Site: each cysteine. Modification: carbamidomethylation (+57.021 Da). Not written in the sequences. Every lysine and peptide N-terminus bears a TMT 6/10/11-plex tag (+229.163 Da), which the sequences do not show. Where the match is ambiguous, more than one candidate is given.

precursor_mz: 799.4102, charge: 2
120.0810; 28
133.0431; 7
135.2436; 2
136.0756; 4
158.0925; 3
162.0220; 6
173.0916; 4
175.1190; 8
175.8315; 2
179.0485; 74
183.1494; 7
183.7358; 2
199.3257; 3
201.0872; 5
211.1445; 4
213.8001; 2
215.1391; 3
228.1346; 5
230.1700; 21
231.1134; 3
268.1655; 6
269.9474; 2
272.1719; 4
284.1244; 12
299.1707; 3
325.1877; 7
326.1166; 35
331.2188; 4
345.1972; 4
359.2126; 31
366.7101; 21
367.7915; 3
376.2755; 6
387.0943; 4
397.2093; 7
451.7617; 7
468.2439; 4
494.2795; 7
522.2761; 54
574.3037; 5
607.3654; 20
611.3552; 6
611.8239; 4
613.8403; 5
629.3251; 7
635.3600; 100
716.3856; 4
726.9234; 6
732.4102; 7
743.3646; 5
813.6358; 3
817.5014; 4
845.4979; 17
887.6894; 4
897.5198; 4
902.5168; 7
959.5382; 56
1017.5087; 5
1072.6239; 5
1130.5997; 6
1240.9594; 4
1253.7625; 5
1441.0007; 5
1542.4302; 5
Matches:
1. EYLPIGGLAEFC - secure
Chemical formula: C71[13C]4H113N14[15N]O21S
Precursor mass error: -0.1 ppm
Matched intensity: 73%
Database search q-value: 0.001
Order taken from the database: A9-E10
Peak assignments: 120.08 = immonium F, 133.04 = immonium C(cam), 136.08 = immonium Y, 173.09 = AE-28 internal, 179.05 = y1, 183.15 = LP-28 internal, 201.09 = AE internal, 211.14 = LP internal, 228.13 = IGG internal, 230.17 = intact tag, 268.17 = PIG internal, 299.17 = GGLA internal, 325.19 = PIGG internal, 326.12 = y2, 331.22 = a1, 359.21 = b1, 494.28 = a2, 522.28 = b2, 607.37 = a3, 635.36 = b3, 732.41 = b4, 817.50 = a5, 845.50 = b5, 902.52 = b6, 959.54 = b7, 1072.62 = b8

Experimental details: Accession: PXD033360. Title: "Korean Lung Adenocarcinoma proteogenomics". The sample is from Homo sapiens. Conditions of this sample: material: lung tissue; clinical group: never-smoker lung adenocarcinoma without EGFR or ALK alteration; extract: tryptic peptides, high-pH reversed-phase fraction, global proteome; fraction: 12. The proteins were cleaved with trypsin. Fragmentation was carried out by HCD, with Q Exactive as the instrument.